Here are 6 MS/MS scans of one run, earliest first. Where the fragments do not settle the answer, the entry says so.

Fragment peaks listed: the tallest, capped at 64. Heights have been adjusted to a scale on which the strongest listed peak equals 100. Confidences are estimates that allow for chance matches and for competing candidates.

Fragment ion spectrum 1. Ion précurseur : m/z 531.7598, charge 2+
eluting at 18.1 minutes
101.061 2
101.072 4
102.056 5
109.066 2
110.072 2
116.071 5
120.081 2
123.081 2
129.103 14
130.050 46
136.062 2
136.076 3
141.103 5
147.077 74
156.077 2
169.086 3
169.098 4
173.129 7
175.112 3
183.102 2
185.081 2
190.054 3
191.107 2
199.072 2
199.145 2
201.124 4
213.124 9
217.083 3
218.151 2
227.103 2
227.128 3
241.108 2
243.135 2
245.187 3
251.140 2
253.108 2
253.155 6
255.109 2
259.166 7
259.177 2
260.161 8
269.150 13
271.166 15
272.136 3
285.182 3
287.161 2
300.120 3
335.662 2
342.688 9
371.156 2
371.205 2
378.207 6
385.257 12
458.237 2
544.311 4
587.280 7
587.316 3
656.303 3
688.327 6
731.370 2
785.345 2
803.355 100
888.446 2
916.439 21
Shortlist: {"DRVSETDIQ": "98%"}
PTMs: none
Chemical formula: C42H71N13O19
Calculated mass: 1061.4989 Da
Mass error: +5.8 ppm
Matched intensity: 61%
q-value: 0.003
Species: Mus musculus
Assignments: 803.36: b7; 147.08: y1; 130.05: y1-NH3; 916.44: b8; 260.16: y2; 587.28: b5; 688.33: b6; 102.06: immonium E; 101.07: immonium Q; 217.08: int SE; 272.14: b2; 785.35: b7-H2O; 255.11: b2-NH3; 371.21: b3; 458.24: b4; 199.07: int SE-H2O; 888.45: a8; 335.66: b6-H2O^2+; 243.14: y2-NH3

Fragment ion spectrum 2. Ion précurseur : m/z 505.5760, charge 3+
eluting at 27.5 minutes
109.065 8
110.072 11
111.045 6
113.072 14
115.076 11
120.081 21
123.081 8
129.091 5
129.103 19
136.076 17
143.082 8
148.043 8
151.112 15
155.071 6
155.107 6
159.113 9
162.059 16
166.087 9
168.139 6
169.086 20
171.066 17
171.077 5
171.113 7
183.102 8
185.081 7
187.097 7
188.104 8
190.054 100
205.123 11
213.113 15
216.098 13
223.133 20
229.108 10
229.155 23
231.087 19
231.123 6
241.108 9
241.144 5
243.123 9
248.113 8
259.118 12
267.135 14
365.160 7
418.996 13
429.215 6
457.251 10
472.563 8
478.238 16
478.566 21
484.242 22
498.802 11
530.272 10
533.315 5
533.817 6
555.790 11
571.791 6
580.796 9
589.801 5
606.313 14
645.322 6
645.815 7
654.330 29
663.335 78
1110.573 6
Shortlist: {"(ac)-M(ox)NTSFTRKSHTF": "90%"}
PTMs: acetylation on the N-terminus and oxidation on M1
Chemical formula: C65H99N19O21S
Calculated mass: 1513.6984 Da
Mass error: +5.1 ppm
Matched intensity: 38%
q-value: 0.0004
Species: Mus musculus
Assignments: 190.05: b1; 663.34: y11^2+; 654.33: y11-H2O^2+; 484.24: precursor-CH4SO^3+; 120.08: immonium F; 162.06: a1; 267.14: y2; 606.31: y10^2+; 110.07: immonium H; 555.79: y9^2+; 166.09: y1; 1110.57: y9

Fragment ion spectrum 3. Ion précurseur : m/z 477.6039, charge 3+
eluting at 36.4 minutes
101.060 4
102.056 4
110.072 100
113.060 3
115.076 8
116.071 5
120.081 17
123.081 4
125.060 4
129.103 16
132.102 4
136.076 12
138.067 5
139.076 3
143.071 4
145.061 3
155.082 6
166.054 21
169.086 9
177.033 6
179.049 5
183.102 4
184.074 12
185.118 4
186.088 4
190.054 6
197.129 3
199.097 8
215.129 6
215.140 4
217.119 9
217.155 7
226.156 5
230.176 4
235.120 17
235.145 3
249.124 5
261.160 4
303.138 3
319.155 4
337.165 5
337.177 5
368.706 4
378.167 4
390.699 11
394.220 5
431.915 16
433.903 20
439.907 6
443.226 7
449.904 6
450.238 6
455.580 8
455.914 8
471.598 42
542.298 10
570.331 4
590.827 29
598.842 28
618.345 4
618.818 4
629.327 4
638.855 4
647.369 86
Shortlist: {"HPGLNPLERERL": "80%", "other": "20%"}
Assignments: 110.07: immonium H; 647.37: y11^2+; 471.60: precursor-H2O^3+; 598.84: y10^2+; 235.12: b2; 431.92: y11^3+; 155.08: int PG; 638.86: y11-NH3^2+; 102.06: immonium E; 132.10: y1; 570.33: y9^2+

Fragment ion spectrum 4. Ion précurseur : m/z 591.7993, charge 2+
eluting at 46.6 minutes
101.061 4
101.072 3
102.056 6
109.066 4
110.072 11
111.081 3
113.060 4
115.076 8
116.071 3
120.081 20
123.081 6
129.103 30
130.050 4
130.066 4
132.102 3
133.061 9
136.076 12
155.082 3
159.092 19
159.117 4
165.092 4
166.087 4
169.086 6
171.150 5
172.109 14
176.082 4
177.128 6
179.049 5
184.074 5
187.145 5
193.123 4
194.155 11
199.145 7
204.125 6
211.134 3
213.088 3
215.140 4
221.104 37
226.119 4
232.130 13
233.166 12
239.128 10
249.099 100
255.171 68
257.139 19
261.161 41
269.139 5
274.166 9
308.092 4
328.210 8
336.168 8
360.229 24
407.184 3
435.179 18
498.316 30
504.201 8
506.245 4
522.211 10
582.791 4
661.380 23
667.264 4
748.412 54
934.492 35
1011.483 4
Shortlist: not identified

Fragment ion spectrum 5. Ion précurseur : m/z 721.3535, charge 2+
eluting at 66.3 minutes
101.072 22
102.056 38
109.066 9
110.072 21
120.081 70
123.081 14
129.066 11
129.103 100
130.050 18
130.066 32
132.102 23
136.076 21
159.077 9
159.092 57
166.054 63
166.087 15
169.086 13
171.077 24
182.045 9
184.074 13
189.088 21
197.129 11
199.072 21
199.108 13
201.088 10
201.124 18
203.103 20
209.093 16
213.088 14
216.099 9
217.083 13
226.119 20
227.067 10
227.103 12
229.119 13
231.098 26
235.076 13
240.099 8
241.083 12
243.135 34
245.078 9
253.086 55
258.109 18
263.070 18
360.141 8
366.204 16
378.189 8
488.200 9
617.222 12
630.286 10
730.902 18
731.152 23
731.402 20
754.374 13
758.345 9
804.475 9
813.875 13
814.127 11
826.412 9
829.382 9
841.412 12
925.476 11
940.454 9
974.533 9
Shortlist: {"TEEQIAEFKEAF": "75%", "other": "25%"}
Assignments: 120.08: immonium F; 102.06: immonium E; 231.10: b2; 101.07: immonium Q; 203.10: a2; 166.09: y1; 213.09: b2-H2O; 841.41: y7; 488.20: b4; 360.14: b3

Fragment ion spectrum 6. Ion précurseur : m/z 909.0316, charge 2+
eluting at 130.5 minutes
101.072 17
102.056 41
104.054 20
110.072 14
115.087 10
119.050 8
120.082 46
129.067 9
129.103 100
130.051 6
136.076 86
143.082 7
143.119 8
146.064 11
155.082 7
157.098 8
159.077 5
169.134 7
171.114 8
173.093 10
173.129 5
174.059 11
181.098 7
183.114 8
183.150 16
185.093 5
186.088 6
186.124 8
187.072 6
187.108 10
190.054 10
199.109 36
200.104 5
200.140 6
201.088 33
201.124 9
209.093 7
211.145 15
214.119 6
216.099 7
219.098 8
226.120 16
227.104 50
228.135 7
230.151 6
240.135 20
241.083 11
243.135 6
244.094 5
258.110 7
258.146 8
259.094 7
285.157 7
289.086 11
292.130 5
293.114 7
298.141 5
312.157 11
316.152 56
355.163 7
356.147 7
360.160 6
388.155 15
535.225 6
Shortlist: no reliable match

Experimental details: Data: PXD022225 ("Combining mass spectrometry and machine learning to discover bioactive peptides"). Sampled organism(s): Mus musculus. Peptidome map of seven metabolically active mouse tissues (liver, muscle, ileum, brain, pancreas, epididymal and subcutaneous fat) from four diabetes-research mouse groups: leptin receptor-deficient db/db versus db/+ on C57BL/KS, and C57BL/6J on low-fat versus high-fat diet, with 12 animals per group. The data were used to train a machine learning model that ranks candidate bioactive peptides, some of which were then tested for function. Experimental condition: material: brain; strain: C57BL/KS; genotype: Lepr db/+; health: lean control; time: age 15 weeks. The analysis was done without digesting the sample with a protease. Which fragmentation method? HCD.